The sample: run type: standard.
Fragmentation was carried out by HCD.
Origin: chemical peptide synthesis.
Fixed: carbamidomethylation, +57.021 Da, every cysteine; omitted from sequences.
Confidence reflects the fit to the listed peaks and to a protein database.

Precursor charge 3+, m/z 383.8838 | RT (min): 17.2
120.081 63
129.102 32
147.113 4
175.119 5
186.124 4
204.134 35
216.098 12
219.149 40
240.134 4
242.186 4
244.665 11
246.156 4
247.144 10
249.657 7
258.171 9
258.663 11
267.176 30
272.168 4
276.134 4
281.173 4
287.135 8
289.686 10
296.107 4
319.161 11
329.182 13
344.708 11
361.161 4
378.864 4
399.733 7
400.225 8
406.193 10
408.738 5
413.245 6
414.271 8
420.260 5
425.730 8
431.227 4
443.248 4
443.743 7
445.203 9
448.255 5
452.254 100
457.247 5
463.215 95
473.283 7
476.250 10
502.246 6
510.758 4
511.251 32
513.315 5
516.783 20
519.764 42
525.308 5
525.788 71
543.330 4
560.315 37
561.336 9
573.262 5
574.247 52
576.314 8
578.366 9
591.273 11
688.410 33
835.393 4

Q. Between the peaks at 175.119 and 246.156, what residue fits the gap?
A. Observed 71.037, residue mass 71.037, matched to alanine (A).

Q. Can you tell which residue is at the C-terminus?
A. Residue: arginine (R).

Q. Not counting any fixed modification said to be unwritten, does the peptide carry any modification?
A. No reportable modification.

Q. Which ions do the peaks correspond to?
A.
452.254,y8^2
525.788,y9^2
120.081,Imm-F
219.149,a2
560.315,y5
688.410,y6
516.783,y9-H2O^2
216.098,internal-SQ
344.708,y6^2
247.144,b2
445.203,b4-NH3
400.225,y7-NH3^2
443.743,b8-H2O^2
399.733,y7-H2O^2
473.283,y4
175.119,y1
408.738,y7^2
443.248,y8-H2O^2
246.156,y2
431.227,internal-SQKS

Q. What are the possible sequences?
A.
1. VFSQKSNLAR (99%)
Another precursor seems to contribute: IKATFQGSDGK/3 at m/z 384.54, with y1 147.113, y2 204.134, b2 242.186, y3 319.161, y4 406.193, b4 414.271, y5 463.215, b5 561.336, y6 591.273